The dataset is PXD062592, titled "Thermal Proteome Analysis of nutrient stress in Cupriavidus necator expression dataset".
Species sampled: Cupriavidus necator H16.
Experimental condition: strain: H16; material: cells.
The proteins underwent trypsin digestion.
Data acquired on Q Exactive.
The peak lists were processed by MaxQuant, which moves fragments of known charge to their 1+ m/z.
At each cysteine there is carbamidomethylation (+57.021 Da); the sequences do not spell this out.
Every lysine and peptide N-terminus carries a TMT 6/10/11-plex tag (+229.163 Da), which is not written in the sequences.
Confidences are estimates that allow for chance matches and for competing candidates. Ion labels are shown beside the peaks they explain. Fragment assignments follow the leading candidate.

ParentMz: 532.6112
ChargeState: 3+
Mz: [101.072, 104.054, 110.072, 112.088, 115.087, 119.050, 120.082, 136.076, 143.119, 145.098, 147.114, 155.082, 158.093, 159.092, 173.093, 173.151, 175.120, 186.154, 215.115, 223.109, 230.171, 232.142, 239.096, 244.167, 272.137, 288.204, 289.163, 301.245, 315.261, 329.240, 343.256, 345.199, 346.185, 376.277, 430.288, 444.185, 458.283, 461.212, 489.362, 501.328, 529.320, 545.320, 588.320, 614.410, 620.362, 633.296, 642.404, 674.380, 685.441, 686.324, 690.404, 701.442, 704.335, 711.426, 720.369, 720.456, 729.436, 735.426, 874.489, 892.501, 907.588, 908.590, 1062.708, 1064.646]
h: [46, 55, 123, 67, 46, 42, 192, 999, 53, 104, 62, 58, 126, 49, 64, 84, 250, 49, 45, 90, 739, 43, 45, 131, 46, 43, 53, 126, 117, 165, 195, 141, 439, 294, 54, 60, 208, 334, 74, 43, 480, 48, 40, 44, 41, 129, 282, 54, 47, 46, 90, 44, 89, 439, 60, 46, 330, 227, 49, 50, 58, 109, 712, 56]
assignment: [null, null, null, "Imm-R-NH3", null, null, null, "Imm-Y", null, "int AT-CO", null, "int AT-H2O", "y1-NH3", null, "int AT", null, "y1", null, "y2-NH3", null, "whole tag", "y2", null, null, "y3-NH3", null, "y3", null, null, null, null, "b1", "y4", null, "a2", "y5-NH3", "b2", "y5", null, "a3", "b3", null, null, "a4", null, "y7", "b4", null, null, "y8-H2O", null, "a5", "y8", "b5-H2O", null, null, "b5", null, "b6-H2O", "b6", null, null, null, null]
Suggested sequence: DIALSYATAN[Deamidated]GGGR
Conf.: 0.99
Chemical formula: C65[13C]4H111N18[15N]O24
Error: -2.3 ppm
Backbone bonds with an ion: 12 of 13
Protein match: Ketol-acid reductoisomerase (NADP(+)) (ilvC, Q0KCU2)
Location: 162-175
Observed mass: 1594.812 Da
Residues whose order the peaks leave open: T8-A9